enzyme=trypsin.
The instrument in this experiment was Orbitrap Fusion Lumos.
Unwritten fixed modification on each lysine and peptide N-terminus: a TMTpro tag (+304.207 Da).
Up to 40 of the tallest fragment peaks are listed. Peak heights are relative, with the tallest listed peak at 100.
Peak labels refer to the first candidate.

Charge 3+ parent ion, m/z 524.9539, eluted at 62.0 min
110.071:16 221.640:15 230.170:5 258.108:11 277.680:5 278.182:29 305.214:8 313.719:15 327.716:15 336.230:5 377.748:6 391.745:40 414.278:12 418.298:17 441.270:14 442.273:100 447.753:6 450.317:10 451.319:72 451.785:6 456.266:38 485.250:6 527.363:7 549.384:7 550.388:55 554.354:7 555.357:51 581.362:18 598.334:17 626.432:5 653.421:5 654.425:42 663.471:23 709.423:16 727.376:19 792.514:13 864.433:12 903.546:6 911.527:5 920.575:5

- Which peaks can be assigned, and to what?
  y3 (485.250); y4 (598.334); y5 (727.376); y6 (864.433); b1 (418.298); b2 (581.362); b3 (709.423); immonium H (110.071); cleaved tag (305.214)

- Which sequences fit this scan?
  1. LYQHELYFR (prob. 99%)
Probably mixed in: HLVQELVK, 3+, precursor 525.34. Ions: y1 (451.319); y2 (550.388); b2 (555.357); b3 (654.425); y3 (663.471); y4 (792.514); b5 (911.527); y5 (920.575)